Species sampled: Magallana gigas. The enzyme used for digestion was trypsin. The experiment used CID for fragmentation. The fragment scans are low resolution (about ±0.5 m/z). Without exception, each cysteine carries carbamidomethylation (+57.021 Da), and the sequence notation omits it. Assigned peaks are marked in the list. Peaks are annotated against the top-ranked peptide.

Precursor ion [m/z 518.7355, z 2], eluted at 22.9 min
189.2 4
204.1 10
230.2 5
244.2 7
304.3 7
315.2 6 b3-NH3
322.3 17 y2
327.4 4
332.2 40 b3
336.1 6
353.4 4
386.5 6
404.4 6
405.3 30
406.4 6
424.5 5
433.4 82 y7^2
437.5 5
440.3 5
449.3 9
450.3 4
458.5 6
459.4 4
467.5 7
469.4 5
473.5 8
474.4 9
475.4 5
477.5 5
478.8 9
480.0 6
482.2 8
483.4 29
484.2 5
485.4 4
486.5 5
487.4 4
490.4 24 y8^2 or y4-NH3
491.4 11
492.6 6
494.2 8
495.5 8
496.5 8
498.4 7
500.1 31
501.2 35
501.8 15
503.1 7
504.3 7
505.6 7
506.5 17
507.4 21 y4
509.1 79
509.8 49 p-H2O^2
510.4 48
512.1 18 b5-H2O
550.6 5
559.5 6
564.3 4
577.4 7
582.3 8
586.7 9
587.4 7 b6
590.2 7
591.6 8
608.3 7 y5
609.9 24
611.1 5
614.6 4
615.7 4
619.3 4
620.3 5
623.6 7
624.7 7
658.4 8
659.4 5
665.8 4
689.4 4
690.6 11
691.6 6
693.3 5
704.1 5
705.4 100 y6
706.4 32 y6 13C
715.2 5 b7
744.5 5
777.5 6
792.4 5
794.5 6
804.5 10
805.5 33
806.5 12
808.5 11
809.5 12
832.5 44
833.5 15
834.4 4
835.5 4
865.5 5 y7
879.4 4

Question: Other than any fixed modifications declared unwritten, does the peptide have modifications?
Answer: No, nothing to report.

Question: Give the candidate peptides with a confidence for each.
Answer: GNCPTGQFR
Match confidence: 99%

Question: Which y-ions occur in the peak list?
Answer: y2, y4, y5, y6 and y7.

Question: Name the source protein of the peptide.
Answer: Uncharacterized protein (A0A8W8KGN7), residues 105 to 113.

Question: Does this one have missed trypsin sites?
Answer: The peptide contains none.